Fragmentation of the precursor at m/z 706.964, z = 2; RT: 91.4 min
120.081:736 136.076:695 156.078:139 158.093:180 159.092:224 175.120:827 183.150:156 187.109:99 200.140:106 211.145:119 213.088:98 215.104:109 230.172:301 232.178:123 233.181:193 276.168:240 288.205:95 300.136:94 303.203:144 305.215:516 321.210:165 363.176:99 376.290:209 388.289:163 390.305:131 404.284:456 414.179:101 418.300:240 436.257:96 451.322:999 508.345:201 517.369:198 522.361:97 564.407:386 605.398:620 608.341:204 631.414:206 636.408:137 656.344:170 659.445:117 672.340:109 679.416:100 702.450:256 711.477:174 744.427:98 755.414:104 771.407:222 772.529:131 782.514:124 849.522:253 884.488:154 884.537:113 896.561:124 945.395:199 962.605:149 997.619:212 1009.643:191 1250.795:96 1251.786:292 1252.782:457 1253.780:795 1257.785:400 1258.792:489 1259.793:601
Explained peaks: 451.322 = y1 +K[+304.2071]; 564.407 = y2 +L; 711.477 = y3 +F; 782.514 = y4 +A; 896.561 = y5 +N; 1009.643 = y6 +L; 404.284 = b1 +[+304.2071]-V; 517.369 = b2 +L; 631.414 = b3 +N; 702.450 = b4 +A; 849.522 = b5 +F; 962.605 = b6 +L; 376.290 = a1; 120.081 = imm. F; 305.215 = tag ion
Call: [+304.2071]-VLNAFLK[+304.2071]
Posterior probability: 99%
Other possibilities: none
Modifications: a TMTpro tag on the N-terminus and a TMTpro tag on K7
Molecular formula: C55[13C]14H115N11[15N]4O15
Monoisotopic mass: 1411.9048 Da
Matched intensity: 31%
Backbone bonds with an ion: 6 of 6
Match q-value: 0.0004
Source protein: Nesprin-1 (Syne1, Q6ZWR6)
Taxon: Mus musculus

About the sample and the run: The sample analysed here came from Mus musculus. The study examines how protein solubility changes in the mouse hippocampus during aging, profiling soluble and insoluble protein fractions. Samples from different ages and fractions were labelled with 18-plex TMT, pooled, and fractionated by basic pH reverse phase chromatography, so each run holds all conditions. The sample: run type: fraction series; material: hippocampus; fraction: 34. Peptides were produced with trypsin as the protease. Recorded with HCD fragmentation (instrument: Orbitrap Exploris 480).